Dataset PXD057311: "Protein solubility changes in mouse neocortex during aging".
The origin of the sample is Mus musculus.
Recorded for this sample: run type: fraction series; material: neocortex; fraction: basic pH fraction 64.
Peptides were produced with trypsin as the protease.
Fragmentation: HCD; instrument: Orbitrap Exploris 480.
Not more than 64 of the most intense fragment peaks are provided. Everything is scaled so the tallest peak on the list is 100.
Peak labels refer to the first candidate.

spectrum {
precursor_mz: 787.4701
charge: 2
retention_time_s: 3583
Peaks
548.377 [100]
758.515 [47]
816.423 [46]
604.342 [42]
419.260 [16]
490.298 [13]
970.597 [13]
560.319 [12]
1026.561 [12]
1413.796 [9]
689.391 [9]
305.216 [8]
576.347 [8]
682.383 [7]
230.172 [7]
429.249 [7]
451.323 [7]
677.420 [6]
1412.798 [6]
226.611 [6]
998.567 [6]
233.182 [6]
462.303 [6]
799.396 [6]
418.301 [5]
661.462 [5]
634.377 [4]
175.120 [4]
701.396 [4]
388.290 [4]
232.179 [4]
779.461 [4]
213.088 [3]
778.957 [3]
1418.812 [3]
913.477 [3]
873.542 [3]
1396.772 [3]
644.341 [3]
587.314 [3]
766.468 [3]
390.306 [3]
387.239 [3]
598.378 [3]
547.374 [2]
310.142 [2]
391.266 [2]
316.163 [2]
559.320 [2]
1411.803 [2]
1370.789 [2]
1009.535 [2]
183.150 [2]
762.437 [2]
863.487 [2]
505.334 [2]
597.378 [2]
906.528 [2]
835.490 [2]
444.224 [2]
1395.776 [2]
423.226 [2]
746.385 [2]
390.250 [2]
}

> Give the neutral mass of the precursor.
That works out to 1572.926 Da: (m/z − 1.00728) × 2.

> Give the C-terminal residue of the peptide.
Lysine, symbol K.

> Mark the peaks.
213.09 is PD internal; 305.22 is whole tag; 310.14 is PDP internal; 391.27 is a1; 419.26 is b1; 423.23 is PDPL internal; 451.32 is y1; 462.30 is a2; 490.30 is b2; 548.38 is y2; 576.35 is a3; 587.31 is b3-NH3; 604.34 is b3; 661.46 is y3; 701.40 is b4; 758.52 is y4; 778.96 is p-NH3++; 779.46 is p-NH3++ isotope; 799.40 is b5-NH3; 816.42 is b5; 873.54 is y5; 913.48 is b6; 970.60 is y6; 998.57 is a7; 1009.54 is b7-NH3; 1026.56 is b7

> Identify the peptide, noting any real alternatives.
(tmtpro)-NANPDPLPK(tmtpro), 99%

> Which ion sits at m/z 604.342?
The signal at m/z 604.342 is annotated b3: the first 3 residues (NAN), charge 1+.

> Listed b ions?
b1, b2, b3, b4, b5, b6 and b7.

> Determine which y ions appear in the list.
y1, y2, y3, y4, y5 and y6.

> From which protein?
Voltage-dependent P/Q-type calcium channel subunit alpha-1A (Cacna1a, P97445), residues 1140 to 1148.